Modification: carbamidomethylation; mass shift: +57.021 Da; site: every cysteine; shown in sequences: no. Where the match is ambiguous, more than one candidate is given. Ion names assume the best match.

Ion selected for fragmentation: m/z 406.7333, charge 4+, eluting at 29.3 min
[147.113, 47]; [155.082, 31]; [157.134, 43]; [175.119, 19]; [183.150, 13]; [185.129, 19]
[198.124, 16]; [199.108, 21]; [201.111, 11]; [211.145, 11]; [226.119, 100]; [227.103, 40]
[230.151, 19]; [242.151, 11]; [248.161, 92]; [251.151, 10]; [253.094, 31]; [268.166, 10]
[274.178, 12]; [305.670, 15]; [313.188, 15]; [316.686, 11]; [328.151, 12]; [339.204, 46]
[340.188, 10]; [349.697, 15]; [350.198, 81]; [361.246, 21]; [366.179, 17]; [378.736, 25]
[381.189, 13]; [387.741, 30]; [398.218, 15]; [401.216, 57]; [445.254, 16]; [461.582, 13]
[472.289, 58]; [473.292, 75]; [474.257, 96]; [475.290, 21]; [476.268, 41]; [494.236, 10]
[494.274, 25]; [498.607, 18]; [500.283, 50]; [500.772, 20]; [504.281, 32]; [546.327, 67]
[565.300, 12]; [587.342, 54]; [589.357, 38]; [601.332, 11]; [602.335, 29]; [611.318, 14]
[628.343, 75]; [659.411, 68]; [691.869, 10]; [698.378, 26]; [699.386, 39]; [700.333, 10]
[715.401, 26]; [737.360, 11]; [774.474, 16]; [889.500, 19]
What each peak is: 147.11 y1; 157.13 a2; 185.13 b2; 602.34 y11++
Match: ALHVPKAPGFAQM[+15.9949]LK (weak, 45%); else LAGTQPLEVLEAVQR (very weak, 5%)

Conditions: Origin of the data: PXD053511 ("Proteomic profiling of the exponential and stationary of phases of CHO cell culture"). Taxon: Cricetulus griseus. Sample conditions: strain: CHO-K1GS (non-antibody producing); material: cell pellet; medium: CD FortiCHO with 4 mM L-glutamine; treatment: cycloheximide before harvest; dose: 100 µg/ml for 5 min; time: 96 h (exponential phase). Protease used: trypsin. The instrument was Orbitrap Eclipse, and the fragmentation method was HCD.